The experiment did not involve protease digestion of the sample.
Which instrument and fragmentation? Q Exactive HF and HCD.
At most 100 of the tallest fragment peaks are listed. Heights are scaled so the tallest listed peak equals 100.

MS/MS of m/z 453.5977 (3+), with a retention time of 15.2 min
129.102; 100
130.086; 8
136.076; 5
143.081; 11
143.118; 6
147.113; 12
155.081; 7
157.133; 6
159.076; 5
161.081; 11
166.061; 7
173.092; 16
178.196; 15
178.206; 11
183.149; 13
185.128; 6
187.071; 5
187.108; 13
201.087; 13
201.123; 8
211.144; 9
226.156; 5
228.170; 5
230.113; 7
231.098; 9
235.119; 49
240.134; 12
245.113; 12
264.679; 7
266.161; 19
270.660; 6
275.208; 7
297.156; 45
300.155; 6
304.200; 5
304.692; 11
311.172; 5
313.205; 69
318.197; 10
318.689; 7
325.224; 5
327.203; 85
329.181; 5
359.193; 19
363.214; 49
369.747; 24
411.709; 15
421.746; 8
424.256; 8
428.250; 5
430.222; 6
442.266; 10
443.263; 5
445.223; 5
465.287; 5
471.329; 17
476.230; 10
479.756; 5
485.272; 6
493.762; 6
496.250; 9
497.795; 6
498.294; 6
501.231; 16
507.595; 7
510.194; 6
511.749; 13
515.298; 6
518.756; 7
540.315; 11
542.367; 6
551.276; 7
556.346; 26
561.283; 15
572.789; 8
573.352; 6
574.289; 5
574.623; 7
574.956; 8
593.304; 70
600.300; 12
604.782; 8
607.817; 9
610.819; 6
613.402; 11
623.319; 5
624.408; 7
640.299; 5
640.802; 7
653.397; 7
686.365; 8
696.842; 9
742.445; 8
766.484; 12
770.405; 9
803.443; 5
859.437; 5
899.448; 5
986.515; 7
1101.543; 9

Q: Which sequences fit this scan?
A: KKGEIPIPHKPD [99%]

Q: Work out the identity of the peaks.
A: y2 231.10; y3 359.19; y4 496.25; y5 593.30; y5++ 297.16; y7 803.44; b2++ 129.10; b4 443.26; b5 556.35; b6 653.40; b6++ 327.20; b7 766.48; b6-H2O++ 318.20; b6-NH3++ 318.69; internal GEI 300.16; internal PHK 363.21; internal KGEI 428.25; internal PIPHK 573.35

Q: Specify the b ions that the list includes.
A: b2, b4, b5, b6 and b7.